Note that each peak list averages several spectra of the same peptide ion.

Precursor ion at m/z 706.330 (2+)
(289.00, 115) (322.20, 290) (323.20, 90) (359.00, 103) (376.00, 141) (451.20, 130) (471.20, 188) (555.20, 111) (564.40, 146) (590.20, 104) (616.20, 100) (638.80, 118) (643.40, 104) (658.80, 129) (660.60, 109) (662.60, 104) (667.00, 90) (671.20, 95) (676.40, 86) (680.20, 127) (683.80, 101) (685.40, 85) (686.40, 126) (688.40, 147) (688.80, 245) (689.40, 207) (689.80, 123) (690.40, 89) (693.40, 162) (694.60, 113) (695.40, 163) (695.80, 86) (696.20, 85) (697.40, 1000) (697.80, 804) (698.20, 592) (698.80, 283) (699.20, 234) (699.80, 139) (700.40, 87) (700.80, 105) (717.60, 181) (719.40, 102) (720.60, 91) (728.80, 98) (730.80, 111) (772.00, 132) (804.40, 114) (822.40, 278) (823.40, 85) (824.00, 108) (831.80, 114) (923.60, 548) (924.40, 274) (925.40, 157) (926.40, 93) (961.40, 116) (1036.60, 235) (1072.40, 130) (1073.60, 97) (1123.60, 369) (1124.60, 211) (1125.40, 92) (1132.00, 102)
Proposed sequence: C[Carbamidomethyl]QSLTEELEFR
Est. probability: 99%
Matched intensity: 42% | Residues the ladder does not order: C1-Q2, F10-R11
Peak labels: y2 (322.20) | y3 (451.20) | y4 (564.40) | y5 (693.40) | y6 (822.40) | y7 (923.60) | y8 (1036.60) | y9 (1123.60) | b2 (289.00) | b5 (590.20) | b6 (719.40) | b8 (961.40) | y5-NH3 (676.40) | y6-H2O (804.40) | b4-H2O (471.20) | b9-H2O (1072.40) | prec-H2O 2+ (697.40) | y6 iso1 (823.40) | y7 iso1 (924.40) | b9-H2O iso1 (1073.60) | y9 iso1 (1124.60)

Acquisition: Sampled organism(s): Danio rerio. Spectra were acquired by CID fragmentation. Fragment tolerance: 0.5 m/z.